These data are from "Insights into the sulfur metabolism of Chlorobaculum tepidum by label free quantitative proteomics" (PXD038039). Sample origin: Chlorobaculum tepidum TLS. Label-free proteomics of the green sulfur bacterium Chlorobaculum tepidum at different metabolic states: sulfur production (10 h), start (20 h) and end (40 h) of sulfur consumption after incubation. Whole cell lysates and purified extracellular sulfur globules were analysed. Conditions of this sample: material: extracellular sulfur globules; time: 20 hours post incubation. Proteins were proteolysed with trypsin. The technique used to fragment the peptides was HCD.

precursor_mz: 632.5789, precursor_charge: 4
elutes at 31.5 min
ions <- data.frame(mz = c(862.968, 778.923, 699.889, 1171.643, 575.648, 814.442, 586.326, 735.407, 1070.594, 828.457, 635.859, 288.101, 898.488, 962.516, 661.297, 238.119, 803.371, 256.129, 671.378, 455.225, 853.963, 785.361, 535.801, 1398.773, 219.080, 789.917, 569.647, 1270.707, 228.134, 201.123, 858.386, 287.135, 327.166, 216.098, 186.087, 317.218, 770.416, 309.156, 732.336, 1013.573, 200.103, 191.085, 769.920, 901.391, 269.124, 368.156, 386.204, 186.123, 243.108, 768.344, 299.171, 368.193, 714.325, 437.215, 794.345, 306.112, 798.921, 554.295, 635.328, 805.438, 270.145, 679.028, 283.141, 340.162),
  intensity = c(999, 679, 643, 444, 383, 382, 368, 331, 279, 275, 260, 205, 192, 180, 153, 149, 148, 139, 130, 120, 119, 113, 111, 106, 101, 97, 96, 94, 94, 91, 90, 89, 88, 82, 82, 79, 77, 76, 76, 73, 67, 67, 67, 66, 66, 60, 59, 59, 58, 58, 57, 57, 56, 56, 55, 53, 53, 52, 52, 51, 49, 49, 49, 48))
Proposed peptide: MSSLGQGAAPASAGAVTGGKPREEGLK [confident]
Elemental formula: C105H179N33O37S | Explained intensity: 88% | Bonds covered: 17 of 26 | Species: Chlorobaculum tepidum
Fragment assignments: 186.087 internal GQ | 186.123 internal GK | 191.085 a2 | 200.103 internal GAA | 201.123 internal SL | 216.098 internal SAG | 219.080 b2 | 228.134 internal GAV | 238.119 internal PAS-H2O | 243.108 internal GQG | 256.129 internal PAS | 287.135 internal ASAG | 288.101 b3-H2O | 299.171 internal LGQ | 306.112 b3 | 317.218 y3 | 327.166 internal APAS | 386.204 internal SLGQ | 455.225 internal PASAGA | 535.801 y10²⁺ | 575.648 y18³⁺ | 586.326 y11²⁺ | 635.859 y12²⁺ | 661.297 b7 | 671.378 y13²⁺ | 699.889 y14²⁺ | 714.325 b8-H2O | 732.336 b8 | 735.407 y15²⁺ | 769.920 y16-H2O²⁺ | 770.416 y25³⁺ | 778.923 y16²⁺ | 785.361 b9-H2O | 803.371 b9 | 805.438 y17-H2O²⁺ | 814.442 y17²⁺ | 828.457 y7 | 853.963 y18-H2O²⁺ | 862.968 y18²⁺ | 898.488 y19²⁺ | 962.516 y21²⁺ | 1013.573 y9 | 1070.594 y10 | 1171.643 y11 | 1270.707 y12 | 1398.773 y14